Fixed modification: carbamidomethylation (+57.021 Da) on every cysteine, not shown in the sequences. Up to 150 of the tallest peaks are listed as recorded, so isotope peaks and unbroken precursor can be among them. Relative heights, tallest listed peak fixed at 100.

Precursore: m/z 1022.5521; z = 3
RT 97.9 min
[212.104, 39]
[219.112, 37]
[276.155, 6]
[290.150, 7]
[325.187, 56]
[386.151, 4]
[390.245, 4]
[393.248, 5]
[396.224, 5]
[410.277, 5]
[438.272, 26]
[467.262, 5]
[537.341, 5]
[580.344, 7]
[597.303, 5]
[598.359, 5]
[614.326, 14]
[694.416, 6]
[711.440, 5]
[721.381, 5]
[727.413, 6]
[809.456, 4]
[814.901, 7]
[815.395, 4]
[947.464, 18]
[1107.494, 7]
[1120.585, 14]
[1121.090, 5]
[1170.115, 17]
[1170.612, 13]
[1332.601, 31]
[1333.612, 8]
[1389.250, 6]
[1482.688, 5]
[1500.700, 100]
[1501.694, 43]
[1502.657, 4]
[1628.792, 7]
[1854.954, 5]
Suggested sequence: FAAPNLIVGNTILLKPAPQCPESSSAIEK
Est. probability: 90%
Alternatives: none found
Calculated monoisotopic mass: 3064.6267 Da
Precursor error: +2.5 ppm
Intensity explained: 91%
Backbone bonds with an ion: 13 of 28
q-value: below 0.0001
Neutral mass: 3064.634 Da
Peaks accounted for:
y2	276.155
y7	721.381
y9	947.464
y10	1107.494
y12	1332.601
y14	1500.700
y15	1628.792
y15++	814.901
y17	1854.954
y21++	1120.585
y22++	1170.115
b2	219.112
b3	290.150
b6	614.326
b7	727.413
y14-H2O	1482.688
b6-NH3	597.303
b8-NH3	809.456
int. PN	212.104
int. PNL	325.187
int. PQC	386.151
int. APNL	396.224
int. LKPA	410.277
int. PNLI	438.272
int. PNLIV	537.341
y21++ M+1	1121.090
y22++ M+1	1170.612
y12 M+1	1333.612
y14 M+1	1501.694

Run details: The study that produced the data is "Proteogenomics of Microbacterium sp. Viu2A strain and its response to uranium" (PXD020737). Sample origin: Microbacterium sp. Sample conditions: strain: Viu2A. For digestion, trypsin was used. Analysis was carried out on Q Exactive HF.